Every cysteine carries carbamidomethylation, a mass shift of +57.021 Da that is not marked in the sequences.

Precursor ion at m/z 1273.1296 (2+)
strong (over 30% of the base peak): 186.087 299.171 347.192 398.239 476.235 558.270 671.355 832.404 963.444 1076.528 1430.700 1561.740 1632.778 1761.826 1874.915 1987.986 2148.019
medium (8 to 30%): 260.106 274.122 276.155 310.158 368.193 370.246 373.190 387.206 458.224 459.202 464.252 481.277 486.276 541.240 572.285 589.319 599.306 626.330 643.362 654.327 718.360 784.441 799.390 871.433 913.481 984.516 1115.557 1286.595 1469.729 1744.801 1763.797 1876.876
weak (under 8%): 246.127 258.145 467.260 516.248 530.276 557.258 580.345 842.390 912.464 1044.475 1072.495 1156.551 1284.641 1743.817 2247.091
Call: GQIVCIIEAMK[Biotin]LMNEIEAEK, fairly high
Elemental formula: C109H185N27O34S4
Observed mass: 2544.245 Da
Stretches of unproven order: G1-Q2, E19-K20
Peak identities: b2 = 186.087, int CI-28 = 246.127, y2-18 = 258.145, int VC = 260.106, int CI = 274.122, y2 = 276.155, b3 = 299.171, y3 = 347.192, a4 = 370.246, int IVC = 373.190, int CII = 387.206, b4 = 398.239, y4-18 = 458.224, y4 = 476.235, int IVCI = 486.276, int CIIE = 516.248, a5 = 530.276, b5-17 = 541.240, int AMK[Biotin] = 557.258, b5 = 558.270, y5 = 589.319, int MK[Biotin]L = 599.306, a6 = 643.362, b6-17 = 654.327, b6 = 671.355, y6 = 718.360, b7 = 784.441, y7 = 832.404, b8 = 913.481, y8 = 963.444, b9 = 984.516, y9 = 1076.528, b10 = 1115.557, y10 = 1430.700, b11 = 1469.729, y11 = 1561.740, y12 = 1632.778, y13-18 = 1743.817, y13-17 = 1744.801, y13 = 1761.826, y14 = 1874.915, y15 = 1987.986, y16 = 2148.019, y17 = 2247.091

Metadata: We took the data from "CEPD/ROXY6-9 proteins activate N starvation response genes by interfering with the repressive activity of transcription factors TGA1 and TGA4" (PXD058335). The material is from Arabidopsis thaliana. The sample: strain: Col-0; material: root; treatment: biotin 150 µM, 1 h; extract: streptavidin pull-down of biotinylated proteins. The protease here was trypsin. Data acquired on Q Exactive HF. Where isotope peaks gave a fragment's charge, it was converted to its singly charged m/z.